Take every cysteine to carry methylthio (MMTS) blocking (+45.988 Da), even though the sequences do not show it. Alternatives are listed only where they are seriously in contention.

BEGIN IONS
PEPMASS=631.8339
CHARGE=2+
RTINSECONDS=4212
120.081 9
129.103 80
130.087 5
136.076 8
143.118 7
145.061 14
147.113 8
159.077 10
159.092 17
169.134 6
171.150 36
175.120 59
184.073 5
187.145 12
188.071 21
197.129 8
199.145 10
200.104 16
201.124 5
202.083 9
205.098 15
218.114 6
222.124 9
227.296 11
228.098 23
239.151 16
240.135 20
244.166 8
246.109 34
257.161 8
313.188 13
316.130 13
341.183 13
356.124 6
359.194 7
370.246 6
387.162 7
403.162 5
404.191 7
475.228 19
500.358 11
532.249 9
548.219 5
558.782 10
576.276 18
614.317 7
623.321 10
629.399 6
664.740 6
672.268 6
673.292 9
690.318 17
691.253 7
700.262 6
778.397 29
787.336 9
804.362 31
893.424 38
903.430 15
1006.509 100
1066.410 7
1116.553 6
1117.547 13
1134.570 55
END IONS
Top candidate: KQLDCELVIR
Probability: 50%
Next best: KQLDCEIVIR (prob. 50%)
Precursor neutral mass: 1261.653 Da
Explained peaks under the best match:
ion	m/z
y1	175.120
b2-H2O	239.151
b2-NH3	240.135
b2	257.161
b3	370.246
y4	500.358
y9-H2O++	558.782
p-NH3++	623.321
y5	629.399
y6	778.397
y7	893.424
y8	1006.509
y9-H2O	1116.553
y9-NH3	1117.547
y9	1134.570

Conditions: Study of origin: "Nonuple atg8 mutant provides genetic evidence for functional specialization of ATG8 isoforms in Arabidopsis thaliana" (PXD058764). This one is from Arabidopsis thaliana. Enzyme used for proteolysis: trypsin. Precursors were fragmented using HCD; instrument: Orbitrap Exploris 480.